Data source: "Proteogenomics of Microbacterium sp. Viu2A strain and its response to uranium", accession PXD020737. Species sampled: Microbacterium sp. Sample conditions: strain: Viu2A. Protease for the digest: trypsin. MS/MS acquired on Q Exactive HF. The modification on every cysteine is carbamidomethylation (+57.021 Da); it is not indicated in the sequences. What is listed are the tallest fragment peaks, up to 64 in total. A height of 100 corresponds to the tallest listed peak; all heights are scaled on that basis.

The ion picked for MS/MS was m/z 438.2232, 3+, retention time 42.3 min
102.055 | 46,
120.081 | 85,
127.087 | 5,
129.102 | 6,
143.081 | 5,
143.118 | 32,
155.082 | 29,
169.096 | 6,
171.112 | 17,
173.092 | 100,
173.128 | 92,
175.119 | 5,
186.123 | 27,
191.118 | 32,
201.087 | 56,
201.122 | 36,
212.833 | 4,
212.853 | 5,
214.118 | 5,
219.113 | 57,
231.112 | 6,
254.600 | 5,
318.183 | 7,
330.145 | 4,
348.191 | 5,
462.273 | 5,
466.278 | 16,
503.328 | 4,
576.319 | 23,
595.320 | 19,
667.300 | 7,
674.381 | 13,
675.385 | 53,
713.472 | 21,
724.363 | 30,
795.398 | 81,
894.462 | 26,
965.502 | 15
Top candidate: AEFAVAEEYRK, high
Modified residues: none; Chemical formula: C59H89N15O19; Calculated monoisotopic mass: 1311.6459 Da; Precursor mass error: +1.4 ppm; Backbone bonds with an ion: 7 of 10; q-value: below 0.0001; Residues whose order the peaks leave open: A1-E2, Y9-K11
Peak labels:
102.055,immonium E
120.081,immonium F
129.102,y1-H2O
143.118,AV-CO internal
171.112,AV internal
173.092,a2
191.118,FA-CO internal
201.087,b2
219.113,FA internal
318.183,FAV internal
330.145,b3-H2O
466.278,y3
595.320,y4
724.363,y5
795.398,y6
894.462,y7
965.502,y8